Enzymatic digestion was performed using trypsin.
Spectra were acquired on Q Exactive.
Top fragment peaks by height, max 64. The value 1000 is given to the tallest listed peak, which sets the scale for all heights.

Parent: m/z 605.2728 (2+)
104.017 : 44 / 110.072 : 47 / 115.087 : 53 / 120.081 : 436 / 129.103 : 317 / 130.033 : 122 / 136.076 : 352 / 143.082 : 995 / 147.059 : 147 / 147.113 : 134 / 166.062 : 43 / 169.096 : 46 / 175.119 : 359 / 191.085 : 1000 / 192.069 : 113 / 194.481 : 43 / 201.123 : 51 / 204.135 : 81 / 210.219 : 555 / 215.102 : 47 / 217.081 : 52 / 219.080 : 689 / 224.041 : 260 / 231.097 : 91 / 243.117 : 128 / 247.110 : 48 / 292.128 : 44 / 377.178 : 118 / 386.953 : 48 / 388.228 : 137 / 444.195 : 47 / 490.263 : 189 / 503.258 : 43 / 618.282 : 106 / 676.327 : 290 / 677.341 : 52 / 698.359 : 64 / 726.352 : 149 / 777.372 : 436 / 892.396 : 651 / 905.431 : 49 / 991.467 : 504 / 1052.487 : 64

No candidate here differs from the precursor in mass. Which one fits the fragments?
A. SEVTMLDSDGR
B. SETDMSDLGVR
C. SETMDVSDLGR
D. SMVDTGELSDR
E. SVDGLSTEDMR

The peptide is SMVDTGELSDR (D). b and y ions that find a matching peak: 2 for A, 2 for B, 2 for C, 8 for D and 1 for E.

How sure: 99%
Peak identities: y1 (175.119), a2 (191.085), internal LS (201.123), internal VD (215.102), internal DT (217.081), b2 (219.080), y3 (377.178), y4 (490.263), y6 (676.327), y7 (777.372), y8 (892.396), y9 (991.467)